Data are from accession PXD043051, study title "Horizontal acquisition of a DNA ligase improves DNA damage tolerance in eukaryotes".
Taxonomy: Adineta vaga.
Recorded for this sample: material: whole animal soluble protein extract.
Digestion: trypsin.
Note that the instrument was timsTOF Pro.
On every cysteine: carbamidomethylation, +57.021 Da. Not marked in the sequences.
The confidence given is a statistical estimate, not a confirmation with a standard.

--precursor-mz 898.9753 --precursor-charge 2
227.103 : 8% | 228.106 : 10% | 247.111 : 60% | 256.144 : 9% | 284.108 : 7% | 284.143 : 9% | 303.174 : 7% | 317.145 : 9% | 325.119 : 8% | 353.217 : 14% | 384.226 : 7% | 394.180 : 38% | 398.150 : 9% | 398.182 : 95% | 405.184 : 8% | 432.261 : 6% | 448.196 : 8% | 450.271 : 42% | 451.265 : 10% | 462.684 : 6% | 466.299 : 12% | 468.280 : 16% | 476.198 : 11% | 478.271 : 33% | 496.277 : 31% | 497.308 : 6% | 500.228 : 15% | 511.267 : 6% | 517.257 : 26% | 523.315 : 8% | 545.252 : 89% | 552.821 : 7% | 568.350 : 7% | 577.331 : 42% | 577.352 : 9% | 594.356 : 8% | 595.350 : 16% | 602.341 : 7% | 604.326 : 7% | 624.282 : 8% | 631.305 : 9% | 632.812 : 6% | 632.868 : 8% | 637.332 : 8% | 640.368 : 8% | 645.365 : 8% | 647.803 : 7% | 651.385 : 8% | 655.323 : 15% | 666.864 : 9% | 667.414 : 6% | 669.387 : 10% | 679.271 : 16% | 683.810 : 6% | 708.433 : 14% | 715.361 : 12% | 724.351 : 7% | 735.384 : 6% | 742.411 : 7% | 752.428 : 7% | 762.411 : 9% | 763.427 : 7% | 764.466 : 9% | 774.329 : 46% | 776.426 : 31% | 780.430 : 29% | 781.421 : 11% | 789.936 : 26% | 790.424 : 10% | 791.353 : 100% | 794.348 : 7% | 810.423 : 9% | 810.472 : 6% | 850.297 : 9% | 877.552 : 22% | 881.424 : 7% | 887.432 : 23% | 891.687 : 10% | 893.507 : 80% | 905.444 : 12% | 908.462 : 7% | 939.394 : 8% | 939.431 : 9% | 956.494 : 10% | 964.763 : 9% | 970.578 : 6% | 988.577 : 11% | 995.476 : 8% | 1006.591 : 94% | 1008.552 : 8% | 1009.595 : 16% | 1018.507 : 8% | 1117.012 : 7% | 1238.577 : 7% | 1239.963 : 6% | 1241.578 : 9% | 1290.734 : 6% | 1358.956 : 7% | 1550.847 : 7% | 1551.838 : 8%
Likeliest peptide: EPIGVVGQIIPWNFPM - 99%
Formula: C86H129N19O21S
Cleavages seen: 8 of 15
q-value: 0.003
Observed mass: 1795.936 Da
Explained peaks:
| m/z | ion |
|---|---|
| 791.353 | y6 |
| 398.182 | internal-PWN |
| 1006.591 | b10 |
| 545.252 | internal-PWNF |
| 893.507 | b9 |
| 247.111 | y2 |
| 774.329 | y6-NH3 |
| 577.331 | b6-H2O |
| 394.180 | y3 |
| 478.271 | b5-H2O |
| 496.277 | b5 |
| 780.430 | b8 |
| 595.350 | b6 |
| 468.280 | a5 |
| 466.299 | internal-PIGVV |
| 988.577 | b10-H2O |
| 762.411 | b8-H2O |
| 227.103 | b2 |
| 1551.838 | b14 13C |
| 448.196 | internal-WNF |
| 1550.847 | b14 |
| 384.226 | internal-VVGQ |
| 752.428 | a8 |
| 511.267 | internal-IPWN |